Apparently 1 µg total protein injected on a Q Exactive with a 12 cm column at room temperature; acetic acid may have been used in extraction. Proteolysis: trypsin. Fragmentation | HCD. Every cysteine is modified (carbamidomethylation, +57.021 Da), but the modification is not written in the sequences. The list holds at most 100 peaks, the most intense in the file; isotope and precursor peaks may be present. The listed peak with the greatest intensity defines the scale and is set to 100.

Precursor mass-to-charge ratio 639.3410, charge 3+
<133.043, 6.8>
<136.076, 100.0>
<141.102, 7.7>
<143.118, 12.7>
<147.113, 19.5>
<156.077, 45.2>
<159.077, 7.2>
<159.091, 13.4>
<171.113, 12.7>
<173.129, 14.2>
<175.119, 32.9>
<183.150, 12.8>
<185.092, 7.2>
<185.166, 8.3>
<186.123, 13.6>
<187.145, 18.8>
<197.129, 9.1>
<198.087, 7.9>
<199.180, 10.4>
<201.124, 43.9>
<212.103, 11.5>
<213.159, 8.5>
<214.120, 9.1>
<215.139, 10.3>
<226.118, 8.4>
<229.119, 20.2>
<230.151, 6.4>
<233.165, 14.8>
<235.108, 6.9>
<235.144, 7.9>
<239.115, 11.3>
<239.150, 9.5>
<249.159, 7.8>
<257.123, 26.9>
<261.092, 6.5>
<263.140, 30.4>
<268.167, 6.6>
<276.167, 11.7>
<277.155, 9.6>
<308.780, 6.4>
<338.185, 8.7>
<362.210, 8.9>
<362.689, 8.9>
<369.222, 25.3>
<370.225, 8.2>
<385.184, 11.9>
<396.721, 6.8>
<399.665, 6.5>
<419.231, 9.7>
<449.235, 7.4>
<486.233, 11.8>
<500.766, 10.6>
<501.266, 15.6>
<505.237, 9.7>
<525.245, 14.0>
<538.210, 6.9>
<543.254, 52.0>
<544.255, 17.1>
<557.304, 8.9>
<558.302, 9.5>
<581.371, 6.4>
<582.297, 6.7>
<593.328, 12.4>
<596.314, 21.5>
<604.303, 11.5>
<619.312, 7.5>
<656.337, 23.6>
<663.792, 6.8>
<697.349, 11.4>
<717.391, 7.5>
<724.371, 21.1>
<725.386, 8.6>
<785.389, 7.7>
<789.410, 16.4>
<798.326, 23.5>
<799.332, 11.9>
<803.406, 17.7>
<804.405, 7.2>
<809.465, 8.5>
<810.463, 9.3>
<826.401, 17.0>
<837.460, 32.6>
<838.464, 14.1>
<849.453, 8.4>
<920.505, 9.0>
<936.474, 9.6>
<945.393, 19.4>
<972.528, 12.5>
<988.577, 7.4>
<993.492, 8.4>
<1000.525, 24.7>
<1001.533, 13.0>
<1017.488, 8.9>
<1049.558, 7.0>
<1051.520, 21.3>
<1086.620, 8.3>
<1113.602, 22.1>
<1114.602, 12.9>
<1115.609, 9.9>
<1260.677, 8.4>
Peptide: VRPQDQLYLFLGTGATH (almost certain, 99%)
Modifications: none | Formula: C87H134N24O25 | Calculated monoisotopic mass: 1914.9952 Da | Precursor mass error: +3.1 ppm | Share of listed intensity explained: 42% | Bonds covered: 11 of 16 | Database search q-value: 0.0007 | Neutral mass: 1915.001 Da
Peak annotations:
  156.077 y1
  257.123 y2
  385.184 y4
  486.233 y5
  543.254 y6
  656.337 y7
  803.406 y8
  596.314 b5
  724.371 b6
  362.689 b6^2+
  837.460 b7
  419.231 b7^2+
  1000.525 b8
  500.766 b8^2+
  1113.602 b9
  557.304 b9^2+
  1260.677 b10
  239.115 y2-H2O
  525.245 y6-H2O
  785.389 y8-H2O
  239.150 b2-NH3
  809.465 a7
  972.528 a8
  136.076 Y immonium
  544.255 y6 isotope
  804.405 y8 isotope
  838.464 b7 isotope
  1001.533 b8 isotope
  1114.602 b9 isotope
  1115.609 b9 2nd isotope